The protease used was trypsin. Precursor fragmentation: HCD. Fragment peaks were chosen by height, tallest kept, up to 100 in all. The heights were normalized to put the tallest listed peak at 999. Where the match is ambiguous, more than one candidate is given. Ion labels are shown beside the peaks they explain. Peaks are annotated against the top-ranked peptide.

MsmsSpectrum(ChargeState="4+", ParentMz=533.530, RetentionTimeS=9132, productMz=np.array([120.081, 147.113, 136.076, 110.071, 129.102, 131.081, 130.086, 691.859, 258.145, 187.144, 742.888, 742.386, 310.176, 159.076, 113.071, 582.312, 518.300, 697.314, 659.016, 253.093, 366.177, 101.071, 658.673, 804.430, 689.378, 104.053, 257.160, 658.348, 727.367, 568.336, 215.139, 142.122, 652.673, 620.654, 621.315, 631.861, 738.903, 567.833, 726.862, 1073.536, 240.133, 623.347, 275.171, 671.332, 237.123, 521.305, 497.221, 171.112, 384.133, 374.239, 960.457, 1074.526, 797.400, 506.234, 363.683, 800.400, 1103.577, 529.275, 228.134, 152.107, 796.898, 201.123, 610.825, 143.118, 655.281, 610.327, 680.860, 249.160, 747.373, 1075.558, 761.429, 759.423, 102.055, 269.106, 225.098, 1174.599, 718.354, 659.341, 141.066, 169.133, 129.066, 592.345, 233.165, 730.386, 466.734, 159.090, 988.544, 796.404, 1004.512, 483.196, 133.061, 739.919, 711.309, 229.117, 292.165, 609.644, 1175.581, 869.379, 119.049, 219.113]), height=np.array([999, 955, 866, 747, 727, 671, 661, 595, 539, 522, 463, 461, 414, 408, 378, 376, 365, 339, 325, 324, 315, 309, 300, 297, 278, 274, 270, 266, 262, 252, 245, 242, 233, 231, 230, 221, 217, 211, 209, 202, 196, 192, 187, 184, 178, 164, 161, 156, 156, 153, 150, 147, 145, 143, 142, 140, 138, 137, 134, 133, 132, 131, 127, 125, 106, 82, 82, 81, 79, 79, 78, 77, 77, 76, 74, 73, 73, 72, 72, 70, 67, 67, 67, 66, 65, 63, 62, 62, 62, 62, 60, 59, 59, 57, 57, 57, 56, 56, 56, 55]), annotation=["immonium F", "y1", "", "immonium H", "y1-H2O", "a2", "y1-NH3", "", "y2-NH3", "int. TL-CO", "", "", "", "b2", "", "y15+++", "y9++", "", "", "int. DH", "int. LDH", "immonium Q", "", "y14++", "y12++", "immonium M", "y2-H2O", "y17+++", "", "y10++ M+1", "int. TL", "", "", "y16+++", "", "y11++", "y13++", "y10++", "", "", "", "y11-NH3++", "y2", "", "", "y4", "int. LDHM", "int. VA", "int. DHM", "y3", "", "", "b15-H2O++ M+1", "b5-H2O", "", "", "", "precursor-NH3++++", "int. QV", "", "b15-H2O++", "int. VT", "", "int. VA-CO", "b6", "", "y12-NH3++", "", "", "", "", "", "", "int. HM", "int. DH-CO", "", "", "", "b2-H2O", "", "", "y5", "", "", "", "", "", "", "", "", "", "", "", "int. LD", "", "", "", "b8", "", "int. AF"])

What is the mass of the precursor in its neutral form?
It is 2130.091 Da, since (m/z − 1.00728) × 4 gives that value.

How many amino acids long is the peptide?
19 residues in total.

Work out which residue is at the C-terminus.
Lysine (K)

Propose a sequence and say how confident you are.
{"GTLDHMVDQVTRSVAFVQK": "almost certain"}

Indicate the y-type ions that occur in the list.
y1, y2, y3, y4, y5, y9, y10, y11, y12, y13, y14, y15, y16 and y17.